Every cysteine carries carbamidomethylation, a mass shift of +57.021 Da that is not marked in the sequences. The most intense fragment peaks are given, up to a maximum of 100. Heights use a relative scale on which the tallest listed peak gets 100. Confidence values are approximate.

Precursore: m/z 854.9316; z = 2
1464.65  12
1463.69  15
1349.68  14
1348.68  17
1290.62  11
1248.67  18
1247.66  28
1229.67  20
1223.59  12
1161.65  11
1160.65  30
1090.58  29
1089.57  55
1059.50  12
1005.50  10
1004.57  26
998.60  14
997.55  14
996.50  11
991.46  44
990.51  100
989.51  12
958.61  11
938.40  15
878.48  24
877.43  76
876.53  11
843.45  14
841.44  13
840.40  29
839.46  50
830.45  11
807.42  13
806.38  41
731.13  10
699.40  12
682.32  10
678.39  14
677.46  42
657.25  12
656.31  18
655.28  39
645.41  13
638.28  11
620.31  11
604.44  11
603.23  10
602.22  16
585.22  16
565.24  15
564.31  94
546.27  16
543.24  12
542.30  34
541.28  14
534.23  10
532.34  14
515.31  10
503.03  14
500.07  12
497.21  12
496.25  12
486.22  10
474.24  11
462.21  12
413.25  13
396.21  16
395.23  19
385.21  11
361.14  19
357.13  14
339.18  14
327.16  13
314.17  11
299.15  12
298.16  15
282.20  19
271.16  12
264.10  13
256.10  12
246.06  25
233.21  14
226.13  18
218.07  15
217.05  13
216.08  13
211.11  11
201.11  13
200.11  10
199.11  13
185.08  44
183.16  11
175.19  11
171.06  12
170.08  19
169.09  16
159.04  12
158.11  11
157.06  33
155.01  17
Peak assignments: {"185.08": "y1 +R[+10.0083]", "339.18": "y3 +PG", "396.21": "y4 +G", "564.31": "y6 +PA", "677.46": "y7 +I", "806.38": "y8 +E", "877.43": "y9 +A", "990.51": "y10 +L", "1089.57": "y11 +V", "1160.65": "y12 +A", "1247.66": "y13 +S", "1348.68": "y14 +T", "1463.69": "y15 +D", "246.06": "b2 +NM", "361.14": "b3 +D", "462.21": "b4 +T", "620.31": "b6 +SA", "546.27": "y6-18", "1229.67": "y13-18", "602.22": "b6-18", "218.07": "a2", "565.24": "y6 isotope", "678.39": "y7 isotope", "807.42": "y8 isotope", "878.48": "y9 isotope", "991.46": "y10 isotope", "1090.58": "y11 isotope", "1161.65": "y12 isotope", "1248.67": "y13 isotope", "1349.68": "y14 isotope", "1464.65": "y15 isotope"}
Possible sequences:
1. NMDTSAVLAEIPAGPGR[+10.0083] 99%
Mods: a heavy SILAC label on R17
Calculated monoisotopic mass: 1707.8489 Da
Precursor error: -0.2 ppm
Bond coverage: 13 of 16
Source protein: Nuclear receptor-binding protein (NRBP1, Q9UHY1)
Protein positions: 359-375
Protein's organism: Homo sapiens
Residues whose order the peaks leave open: N1-M2, P12-A13, P15-G16

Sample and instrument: The analysed material came from Homo sapiens. Data acquired on Orbitrap Fusion. Fragment m/z values are accurate only to about 0.5.